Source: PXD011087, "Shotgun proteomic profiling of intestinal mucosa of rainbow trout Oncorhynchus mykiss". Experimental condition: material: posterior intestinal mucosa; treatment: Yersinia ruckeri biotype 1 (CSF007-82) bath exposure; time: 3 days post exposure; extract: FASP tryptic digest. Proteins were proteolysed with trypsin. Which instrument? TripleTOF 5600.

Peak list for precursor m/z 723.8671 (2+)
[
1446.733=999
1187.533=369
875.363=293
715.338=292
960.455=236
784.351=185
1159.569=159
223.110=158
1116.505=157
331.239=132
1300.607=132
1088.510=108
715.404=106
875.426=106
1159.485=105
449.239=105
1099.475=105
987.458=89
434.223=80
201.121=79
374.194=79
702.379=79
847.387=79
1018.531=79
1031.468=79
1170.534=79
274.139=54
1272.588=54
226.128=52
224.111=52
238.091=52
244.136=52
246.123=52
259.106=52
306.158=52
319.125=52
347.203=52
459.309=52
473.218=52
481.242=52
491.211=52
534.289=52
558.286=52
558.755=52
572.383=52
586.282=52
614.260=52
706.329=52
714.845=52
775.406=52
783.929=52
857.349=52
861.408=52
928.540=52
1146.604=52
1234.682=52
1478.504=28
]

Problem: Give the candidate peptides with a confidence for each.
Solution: RDNSLEC(+57.02)IQAIK (98%)

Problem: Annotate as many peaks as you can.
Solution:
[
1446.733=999 parent
1187.533=369 b10
875.363=293 b7
715.338=292 b6
960.455=236 ?
784.351=185 ?
1159.569=159 ?
223.110=158 ?
1116.505=157 b9
331.239=132 y3
1300.607=132 b11
1088.510=108 a9
715.404=106 ?
875.426=106 ?
1159.485=105 ?
449.239=105 ?
1099.475=105 b9-17
987.458=89 ?
434.223=80 ?
201.121=79 ?
374.194=79 ?
702.379=79 ?
847.387=79 ?
1018.531=79 ?
1031.468=79 ?
1170.534=79 b10-17
274.139=54 ?
1272.588=54 ?
226.128=52 ?
224.111=52 ?
238.091=52 ?
244.136=52 a2
246.123=52 ?
259.106=52 ?
306.158=52 ?
319.125=52 ?
347.203=52 ?
459.309=52 ?
473.218=52 b4
481.242=52 ?
491.211=52 ?
534.289=52 ?
558.286=52 ?
558.755=52 b9^2
572.383=52 y5
586.282=52 b5
614.260=52 ?
706.329=52 ?
714.845=52 ?
775.406=52 ?
783.929=52 ?
857.349=52 b7-18
861.408=52 ?
928.540=52 ?
1146.604=52 ?
1234.682=52 ?
1478.504=28 ?
]

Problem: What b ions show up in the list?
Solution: b4, b5, b6, b7, b9, b10 and b11.

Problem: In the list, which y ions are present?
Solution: y3 and y5.

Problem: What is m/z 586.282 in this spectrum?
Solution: The ion observed at m/z 586.282 is b5. It represents the first 5 residues (RDNSL), charge 1+.